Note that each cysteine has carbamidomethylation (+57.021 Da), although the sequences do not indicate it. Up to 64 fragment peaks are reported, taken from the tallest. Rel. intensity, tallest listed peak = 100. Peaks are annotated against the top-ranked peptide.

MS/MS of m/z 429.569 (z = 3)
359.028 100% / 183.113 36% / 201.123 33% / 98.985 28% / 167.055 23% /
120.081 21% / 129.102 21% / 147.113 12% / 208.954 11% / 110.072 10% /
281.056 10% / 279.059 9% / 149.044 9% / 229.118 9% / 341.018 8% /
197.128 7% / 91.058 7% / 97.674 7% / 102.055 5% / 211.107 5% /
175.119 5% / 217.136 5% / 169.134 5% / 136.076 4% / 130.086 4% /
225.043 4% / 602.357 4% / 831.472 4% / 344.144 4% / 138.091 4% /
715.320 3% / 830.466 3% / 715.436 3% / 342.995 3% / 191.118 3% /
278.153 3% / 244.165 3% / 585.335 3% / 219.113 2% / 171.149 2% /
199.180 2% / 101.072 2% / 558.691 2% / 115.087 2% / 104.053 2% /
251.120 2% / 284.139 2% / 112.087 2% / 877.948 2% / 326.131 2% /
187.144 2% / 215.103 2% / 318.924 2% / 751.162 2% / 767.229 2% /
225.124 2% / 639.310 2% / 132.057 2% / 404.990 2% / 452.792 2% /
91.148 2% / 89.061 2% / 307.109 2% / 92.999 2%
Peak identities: 147.113 y1, 138.091 y2++, 602.357 y5, 715.436 y6, 830.466 y7, 229.118 b2, 344.144 b3, 129.102 y1-H2O, 130.086 y1-NH3, 585.335 y5-NH3, 211.107 b2-H2O, 326.131 b3-H2O, 102.055 a1, 201.123 a2, 101.072 imm. Q
Peptide: EVDLDLQKAQK
Assignment confidence: almost certain, 99%
Modified residues: none; Calculated monoisotopic mass: 1285.6878 Da; Cleavages seen: 7 of 10; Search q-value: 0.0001; From protein: pyruvate dehydrogenase (acetyl-transferring) (LtaPh_1813400, A0A640KF87); Position in protein: 336-346

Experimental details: Species in the dataset: Leishmania tarentolae and Trypanosoma cruzi cruzi. Digestion: trypsin. Fragmentation by HCD; spectra measured on Q Exactive.